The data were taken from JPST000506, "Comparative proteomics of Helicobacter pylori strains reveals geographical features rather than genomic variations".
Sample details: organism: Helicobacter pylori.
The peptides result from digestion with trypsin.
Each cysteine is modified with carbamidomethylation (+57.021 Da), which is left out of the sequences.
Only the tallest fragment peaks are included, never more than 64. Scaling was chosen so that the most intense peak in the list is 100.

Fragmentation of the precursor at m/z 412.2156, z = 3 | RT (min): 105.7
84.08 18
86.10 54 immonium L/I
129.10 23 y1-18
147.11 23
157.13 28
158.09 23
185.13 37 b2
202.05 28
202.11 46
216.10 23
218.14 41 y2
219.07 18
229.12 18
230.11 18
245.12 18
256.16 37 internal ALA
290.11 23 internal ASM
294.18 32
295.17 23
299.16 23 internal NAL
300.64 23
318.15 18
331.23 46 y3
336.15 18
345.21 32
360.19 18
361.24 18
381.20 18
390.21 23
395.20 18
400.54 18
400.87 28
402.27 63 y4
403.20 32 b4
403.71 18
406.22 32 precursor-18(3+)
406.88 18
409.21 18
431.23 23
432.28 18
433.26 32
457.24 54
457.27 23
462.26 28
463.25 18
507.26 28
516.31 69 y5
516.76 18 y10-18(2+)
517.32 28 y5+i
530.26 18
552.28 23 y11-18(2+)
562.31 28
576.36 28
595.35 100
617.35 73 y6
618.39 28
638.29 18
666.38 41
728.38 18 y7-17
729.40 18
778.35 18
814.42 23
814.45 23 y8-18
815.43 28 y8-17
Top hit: IASMSQTNALAK (prob. 0.99)
Mods: none
Bond coverage: 7 of 11
Measured neutral mass: 1233.625 Da
Residues whose order the peaks leave open: I1-A2, S3-M4, S5-Q6, A11-K12